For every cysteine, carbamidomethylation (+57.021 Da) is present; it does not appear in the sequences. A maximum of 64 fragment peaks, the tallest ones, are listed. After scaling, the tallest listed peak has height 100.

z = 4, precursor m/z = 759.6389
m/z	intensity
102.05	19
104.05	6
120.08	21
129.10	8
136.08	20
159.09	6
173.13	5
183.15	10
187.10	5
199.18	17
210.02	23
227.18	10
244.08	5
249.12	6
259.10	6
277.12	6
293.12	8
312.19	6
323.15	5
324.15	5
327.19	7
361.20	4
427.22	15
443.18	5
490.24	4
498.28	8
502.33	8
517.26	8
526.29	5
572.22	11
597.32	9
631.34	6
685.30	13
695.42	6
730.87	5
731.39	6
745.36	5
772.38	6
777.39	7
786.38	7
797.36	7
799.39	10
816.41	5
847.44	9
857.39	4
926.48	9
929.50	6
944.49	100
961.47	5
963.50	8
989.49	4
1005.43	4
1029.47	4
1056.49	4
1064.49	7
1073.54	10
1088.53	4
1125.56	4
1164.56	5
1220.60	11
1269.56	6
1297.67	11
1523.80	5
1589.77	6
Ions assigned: y4 at 502.33; y7 +SEE at 847.44; y8 +P at 944.49; y9 +E at 1073.54; y10 +F at 1220.60; b2 +IL at 227.18; y1-H2O at 129.10; y8-H2O at 926.48; y9-NH3 at 1056.49; a2 at 199.18; int PLT at 312.19; int PLTDV at 526.29; int PSEEE at 572.22; int PLTDVA at 597.32; int PSEEEI at 685.30; immonium E at 102.05; immonium F at 120.08; immonium Y at 136.08
Candidate: ILPLTDVASDKPTTAYEFEPSEEEILK [tentative, 60%]

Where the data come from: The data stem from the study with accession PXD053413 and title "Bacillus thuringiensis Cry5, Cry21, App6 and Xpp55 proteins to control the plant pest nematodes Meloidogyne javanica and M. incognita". Sample from Bacillus thuringiensis. Digestion enzyme: trypsin. Instrument: TripleTOF 6600.